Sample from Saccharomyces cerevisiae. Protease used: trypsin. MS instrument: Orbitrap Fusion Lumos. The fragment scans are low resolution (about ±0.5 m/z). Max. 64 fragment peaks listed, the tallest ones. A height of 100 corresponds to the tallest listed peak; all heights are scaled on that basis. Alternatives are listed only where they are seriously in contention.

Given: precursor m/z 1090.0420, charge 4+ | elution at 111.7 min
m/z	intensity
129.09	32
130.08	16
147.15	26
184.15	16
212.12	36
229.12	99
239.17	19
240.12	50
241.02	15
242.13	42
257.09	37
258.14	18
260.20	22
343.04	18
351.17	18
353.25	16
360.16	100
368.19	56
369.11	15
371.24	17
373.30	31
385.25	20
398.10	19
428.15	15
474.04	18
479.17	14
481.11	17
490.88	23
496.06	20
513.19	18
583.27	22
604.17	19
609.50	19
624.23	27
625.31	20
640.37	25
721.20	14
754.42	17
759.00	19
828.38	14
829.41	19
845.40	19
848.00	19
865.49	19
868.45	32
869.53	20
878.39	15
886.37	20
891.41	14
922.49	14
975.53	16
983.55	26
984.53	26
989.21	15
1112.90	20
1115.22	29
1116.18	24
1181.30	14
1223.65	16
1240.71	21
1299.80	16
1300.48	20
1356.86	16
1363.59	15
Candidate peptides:
1. NNMMLQLQEQQQQQQQLQQQHQQLDQEDNNGPLLIK (confidence 0.90)
Precursor mass error: +9.5 ppm
Explained intensity: 39%
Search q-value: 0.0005
Protein match: Negative growth regulatory protein NGR1 (NGR1, P32831)
Position in protein: 273-308
Species: Saccharomyces cerevisiae
Observed mass: 4356.139 Da
Ion assignments: y1 (147.15); y2 (260.20); y3 (373.30); y6 (640.37); y7 (754.42); y8 (868.45); y9 (983.55); y11 (1240.71); b2 (229.12); b3 (360.16); b5 (604.17); b7 (845.40); y1-H2O (129.09); y2-H2O (242.13); y11-NH3 (1223.65); b2-NH3 (212.12); b7-NH3 (828.38); y8 iso1 (869.53)